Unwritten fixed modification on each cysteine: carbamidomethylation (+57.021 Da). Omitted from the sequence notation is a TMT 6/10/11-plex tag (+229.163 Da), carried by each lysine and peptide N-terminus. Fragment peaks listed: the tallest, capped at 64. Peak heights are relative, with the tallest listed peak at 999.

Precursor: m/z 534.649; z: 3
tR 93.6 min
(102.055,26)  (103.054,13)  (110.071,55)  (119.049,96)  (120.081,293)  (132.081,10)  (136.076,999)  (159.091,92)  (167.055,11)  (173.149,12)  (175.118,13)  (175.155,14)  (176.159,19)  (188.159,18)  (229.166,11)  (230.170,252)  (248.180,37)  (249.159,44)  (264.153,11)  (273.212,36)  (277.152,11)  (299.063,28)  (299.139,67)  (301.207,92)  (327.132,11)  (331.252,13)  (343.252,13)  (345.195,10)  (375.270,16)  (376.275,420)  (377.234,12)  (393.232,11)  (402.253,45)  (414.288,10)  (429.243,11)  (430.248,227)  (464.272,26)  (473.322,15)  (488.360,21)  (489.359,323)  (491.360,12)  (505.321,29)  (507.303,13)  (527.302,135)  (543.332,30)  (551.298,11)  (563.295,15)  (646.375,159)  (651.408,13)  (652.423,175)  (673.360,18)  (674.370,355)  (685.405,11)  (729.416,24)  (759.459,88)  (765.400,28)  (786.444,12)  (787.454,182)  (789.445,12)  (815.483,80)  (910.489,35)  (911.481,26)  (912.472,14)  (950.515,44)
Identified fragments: 102.055 = Imm-E; 120.081 = Imm-F; 136.076 = Imm-Y; 230.170 = intact tag; 249.159 = int. IY-CO; 273.212 = a(1)+; 277.152 = int. IY; 299.139 = int. YY-CO; 301.207 = b(1)+; 327.132 = int. YY; 376.275 = y(1)+; 402.253 = a(2)+; 430.248 = b(2)+; 489.359 = y(2)+; 527.302 = b(3)+; 646.375 = a(4)+; 652.423 = y(3)+; 674.370 = b(4)+; 759.459 = a(5)+; 787.454 = b(5)+; 815.483 = y(4)+; 950.515 = b(6)+
Sequence: AEPFIYYLK
Certainty: confident, 99%
Alternative assignments: n/a
Elemental formula: C74[13C]8H122N12[15N]2O18; Share of listed intensity explained: 82%; Protein: Afamin (AFM, G3MYZ3); Protein positions: 206-214; Organism: Bos taurus; Order not fixed by the main ion series: none

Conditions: Sample source (organism): Bos taurus. Sample conditions: material: serum. The protease here was trypsin. The data come from Q Exactive.